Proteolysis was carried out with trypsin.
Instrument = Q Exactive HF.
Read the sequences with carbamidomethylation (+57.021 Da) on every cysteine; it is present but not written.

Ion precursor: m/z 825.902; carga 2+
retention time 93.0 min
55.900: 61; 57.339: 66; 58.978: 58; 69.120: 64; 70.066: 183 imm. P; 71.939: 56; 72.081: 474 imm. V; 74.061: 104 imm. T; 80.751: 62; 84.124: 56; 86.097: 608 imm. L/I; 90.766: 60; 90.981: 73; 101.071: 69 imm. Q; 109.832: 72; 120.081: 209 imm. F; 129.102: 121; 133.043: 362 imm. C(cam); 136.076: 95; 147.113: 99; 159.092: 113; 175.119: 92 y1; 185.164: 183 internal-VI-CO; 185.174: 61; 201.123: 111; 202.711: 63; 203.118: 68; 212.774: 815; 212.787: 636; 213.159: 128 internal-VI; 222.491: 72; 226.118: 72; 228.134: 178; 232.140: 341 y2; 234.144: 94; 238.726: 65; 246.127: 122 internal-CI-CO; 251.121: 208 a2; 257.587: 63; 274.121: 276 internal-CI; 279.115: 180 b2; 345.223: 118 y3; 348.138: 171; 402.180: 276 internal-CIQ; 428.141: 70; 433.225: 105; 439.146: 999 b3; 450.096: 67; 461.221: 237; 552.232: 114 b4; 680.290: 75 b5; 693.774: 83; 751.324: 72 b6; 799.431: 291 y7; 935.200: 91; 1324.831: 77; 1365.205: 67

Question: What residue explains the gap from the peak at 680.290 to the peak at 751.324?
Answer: The difference is 71.034, which corresponds to alanine (A), residue mass 71.037.

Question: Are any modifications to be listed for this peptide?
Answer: Nope.

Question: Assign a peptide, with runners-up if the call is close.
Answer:
#1 FMCIQATPEEVIGR: 0.99

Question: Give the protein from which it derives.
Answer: Profilin (CNAG_00584, J9VJD3), residues 69 to 82.

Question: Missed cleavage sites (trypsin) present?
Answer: None.

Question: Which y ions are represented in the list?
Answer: y1, y2, y3 and y7.

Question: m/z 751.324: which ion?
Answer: That's b6 at m/z 751.324, in other words the first 6 residues (FMCIQA), charge 1+.